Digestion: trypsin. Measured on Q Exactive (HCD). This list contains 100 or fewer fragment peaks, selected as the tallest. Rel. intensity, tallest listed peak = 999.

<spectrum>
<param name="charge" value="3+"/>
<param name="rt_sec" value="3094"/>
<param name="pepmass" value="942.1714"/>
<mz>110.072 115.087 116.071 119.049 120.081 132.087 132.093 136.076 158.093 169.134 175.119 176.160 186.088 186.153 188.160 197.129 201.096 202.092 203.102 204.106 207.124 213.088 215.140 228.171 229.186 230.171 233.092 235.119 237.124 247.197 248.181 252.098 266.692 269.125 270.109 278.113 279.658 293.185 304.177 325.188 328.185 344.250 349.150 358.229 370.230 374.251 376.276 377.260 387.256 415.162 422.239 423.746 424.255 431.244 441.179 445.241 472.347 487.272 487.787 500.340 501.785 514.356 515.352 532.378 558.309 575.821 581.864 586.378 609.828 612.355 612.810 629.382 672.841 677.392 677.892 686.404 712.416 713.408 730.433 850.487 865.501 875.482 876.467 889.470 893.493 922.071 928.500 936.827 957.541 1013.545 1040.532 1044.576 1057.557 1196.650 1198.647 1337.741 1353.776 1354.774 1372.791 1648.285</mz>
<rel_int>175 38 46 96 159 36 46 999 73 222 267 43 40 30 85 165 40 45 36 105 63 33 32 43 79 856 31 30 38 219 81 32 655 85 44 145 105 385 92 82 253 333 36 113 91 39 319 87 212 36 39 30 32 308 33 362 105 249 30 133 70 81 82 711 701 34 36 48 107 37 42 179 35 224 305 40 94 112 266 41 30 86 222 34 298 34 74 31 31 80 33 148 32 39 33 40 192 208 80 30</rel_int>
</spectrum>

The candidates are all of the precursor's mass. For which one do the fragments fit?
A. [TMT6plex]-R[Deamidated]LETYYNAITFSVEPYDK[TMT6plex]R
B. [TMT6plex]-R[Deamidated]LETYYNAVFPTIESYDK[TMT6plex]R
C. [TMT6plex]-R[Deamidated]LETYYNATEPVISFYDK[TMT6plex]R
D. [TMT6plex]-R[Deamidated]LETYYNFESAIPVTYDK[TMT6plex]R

Best fit: C

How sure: high
Fragment matches: imm F at 120.081; imm Y at 136.076; y1-NH3 at 158.093; y1 at 175.119; intact tag at 230.171; y2^2 at 266.692; int(YNA) at 349.150; b1 at 387.256; int(YYN) at 441.179; a2 at 472.347; b2 at 500.340; y2-NH3 at 515.352; y2 at 532.378; b3-NH3 at 612.355; b8-NH3^2 at 612.810; b3 at 629.382; y9^2 at 677.392; y9^2 isotope at 677.892; b4-H2O at 712.416; b4-NH3 at 713.408; b4 at 730.433; a5 at 865.501; b5-H2O at 875.482; b5-NH3 at 876.467; b5 at 893.493; y5 at 957.541; y6 at 1044.576; y9 at 1353.776; y9 isotope at 1354.774